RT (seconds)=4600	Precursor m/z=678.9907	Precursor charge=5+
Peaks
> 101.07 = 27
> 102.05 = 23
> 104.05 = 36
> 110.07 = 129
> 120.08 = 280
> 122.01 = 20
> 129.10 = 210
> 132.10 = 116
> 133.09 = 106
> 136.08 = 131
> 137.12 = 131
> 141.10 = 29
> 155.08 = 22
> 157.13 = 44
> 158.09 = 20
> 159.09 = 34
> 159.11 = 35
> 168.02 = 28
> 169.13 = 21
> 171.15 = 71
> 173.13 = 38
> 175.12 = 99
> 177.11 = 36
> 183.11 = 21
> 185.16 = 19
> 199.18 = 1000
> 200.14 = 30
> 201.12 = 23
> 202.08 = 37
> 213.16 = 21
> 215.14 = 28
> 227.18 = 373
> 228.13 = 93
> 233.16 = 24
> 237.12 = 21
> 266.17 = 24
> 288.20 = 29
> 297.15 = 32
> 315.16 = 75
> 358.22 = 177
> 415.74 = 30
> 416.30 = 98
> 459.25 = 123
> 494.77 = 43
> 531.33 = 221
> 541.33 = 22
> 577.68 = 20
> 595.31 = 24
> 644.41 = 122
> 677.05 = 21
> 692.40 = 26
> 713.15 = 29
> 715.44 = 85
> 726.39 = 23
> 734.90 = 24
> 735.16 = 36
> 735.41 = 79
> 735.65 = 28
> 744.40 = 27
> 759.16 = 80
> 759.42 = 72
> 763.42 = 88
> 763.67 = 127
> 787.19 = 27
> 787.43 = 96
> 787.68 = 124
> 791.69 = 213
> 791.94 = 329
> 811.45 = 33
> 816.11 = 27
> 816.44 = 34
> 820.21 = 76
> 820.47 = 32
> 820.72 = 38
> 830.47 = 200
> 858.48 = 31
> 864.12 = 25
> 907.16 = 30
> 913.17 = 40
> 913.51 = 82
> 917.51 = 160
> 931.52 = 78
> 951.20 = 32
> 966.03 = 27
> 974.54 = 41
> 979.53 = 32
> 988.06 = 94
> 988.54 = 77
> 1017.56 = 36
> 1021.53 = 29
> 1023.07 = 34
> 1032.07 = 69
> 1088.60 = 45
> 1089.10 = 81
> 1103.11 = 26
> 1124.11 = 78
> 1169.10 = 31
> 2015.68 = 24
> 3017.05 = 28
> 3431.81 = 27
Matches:
* LIINSLYKNKEIFLRELISNASDALDKIR selected as M+1, probability 90%
Modifications: none | Explained intensity: 51% | Bond coverage: 16 of 28 | Species: Homo sapiens | Order not shown by the fragments: L6-Y7, K8-E16, S19-N20
Peaks accounted for: imm. E = 102.05 | imm. F = 120.08 | imm. Y = 136.08 | y1-NH3 = 158.09 | internal-SL-CO = 173.13 | y1 = 175.12 | internal-SL-H2O = 183.11 | a2 = 199.18 | y3-NH3^2+ = 200.14 | internal-SL = 201.12 | internal-NS = 202.08 | b2 = 227.18 | internal-IN = 228.13 | y4^2+ = 266.17 | y2 = 288.20 | internal-INS-H2O = 297.15 | internal-INS = 315.16 | y6^2+ = 358.22 | y7^2+ = 415.74 | y3 = 416.30 | y8^2+ = 459.25 | y9^2+ = 494.77 | y4 = 531.33 | b5 = 541.33 | y11^2+ = 595.31 | y5 = 644.41 | y6 = 715.44 | y7 = 830.47 | y22^3+ = 858.48 | y8 = 917.51 | y25^3+ = 979.53 | b16^2+ = 988.06 | y9 = 988.54 | y26^3+ = 1017.56

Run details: The biological material was derived from Homo sapiens. The sample: strain: MCF-7; material: cell lysate; method: SILAC, Q Exactive; silac pair: MCF-7 vs MCF-7 control. Protease used: trypsin. Fragmentation used: HCD.